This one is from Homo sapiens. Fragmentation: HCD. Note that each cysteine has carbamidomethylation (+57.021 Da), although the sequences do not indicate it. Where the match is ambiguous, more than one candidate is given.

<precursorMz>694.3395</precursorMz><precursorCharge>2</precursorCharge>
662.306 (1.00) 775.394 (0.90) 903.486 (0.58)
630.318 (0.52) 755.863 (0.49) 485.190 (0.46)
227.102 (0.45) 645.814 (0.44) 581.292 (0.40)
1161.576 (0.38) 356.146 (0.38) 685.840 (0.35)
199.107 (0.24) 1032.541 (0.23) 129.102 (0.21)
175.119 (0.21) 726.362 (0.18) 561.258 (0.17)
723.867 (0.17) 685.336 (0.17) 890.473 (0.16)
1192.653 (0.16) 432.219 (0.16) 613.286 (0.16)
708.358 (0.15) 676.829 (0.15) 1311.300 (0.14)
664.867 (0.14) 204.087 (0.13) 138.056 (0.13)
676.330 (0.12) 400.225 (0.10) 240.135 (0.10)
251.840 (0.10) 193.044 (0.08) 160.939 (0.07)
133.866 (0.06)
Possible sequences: {"PEEEKLTEQER": 0.99}
Elemental formula: C57H94N16O24 | Precursor mass error: +1.3 ppm | Matched intensity: 66% | Measured neutral mass: 1386.664 Da | Residues the ladder does not order: Q9-E10
Fragment matches:
- y1, 175.119
- a2, 199.107
- b2, 227.102
- b3, 356.146
- y3, 432.219
- b4, 485.190
- y4, 561.258
- y9++, 581.292
- b5, 613.286
- y10++, 645.814
- y5, 662.306
- prec-H2O++, 685.336
- b6-H2O, 708.358
- b6, 726.362
- y6, 775.394
- y7, 903.486
- y8, 1032.541
- y9, 1161.576